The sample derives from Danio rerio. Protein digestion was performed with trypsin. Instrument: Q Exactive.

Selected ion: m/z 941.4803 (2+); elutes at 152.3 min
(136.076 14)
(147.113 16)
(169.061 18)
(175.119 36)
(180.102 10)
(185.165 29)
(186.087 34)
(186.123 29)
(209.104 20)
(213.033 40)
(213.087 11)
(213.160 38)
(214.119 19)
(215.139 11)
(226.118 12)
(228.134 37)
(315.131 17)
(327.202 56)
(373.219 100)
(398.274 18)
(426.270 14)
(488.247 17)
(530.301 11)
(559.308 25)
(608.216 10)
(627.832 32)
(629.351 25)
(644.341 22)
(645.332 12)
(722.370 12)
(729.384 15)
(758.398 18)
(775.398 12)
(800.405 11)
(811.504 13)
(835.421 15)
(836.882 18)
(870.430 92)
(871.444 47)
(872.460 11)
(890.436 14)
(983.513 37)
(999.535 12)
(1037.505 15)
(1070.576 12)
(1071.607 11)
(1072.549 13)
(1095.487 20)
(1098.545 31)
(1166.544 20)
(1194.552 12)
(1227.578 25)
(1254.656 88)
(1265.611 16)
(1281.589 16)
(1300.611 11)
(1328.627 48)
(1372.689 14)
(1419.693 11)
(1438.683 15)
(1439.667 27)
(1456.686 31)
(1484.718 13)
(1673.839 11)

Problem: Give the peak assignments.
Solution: y1 +R at 175.119, y3 +PT at 373.219, y4 +D at 488.247, y6 +GV at 644.341, y8 +PE at 870.430, y9 +L at 983.513, y10 +D at 1098.545, y11 +E at 1227.578, y12 +T at 1328.627, y13 +Q at 1456.686, b2 +LV at 213.160, b3 +N at 327.202, b4 +V at 426.270, y13-H2O at 1438.683, y13-NH3 at 1439.667, a2 at 185.165, a4 at 398.274, int(VN-CO) at 186.123, int(DP) at 213.087, int(VN) at 214.119, int(VQ) at 228.134

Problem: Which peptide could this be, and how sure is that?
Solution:
1) LVNVQTEDLPEGVDPTR (prob. 99%)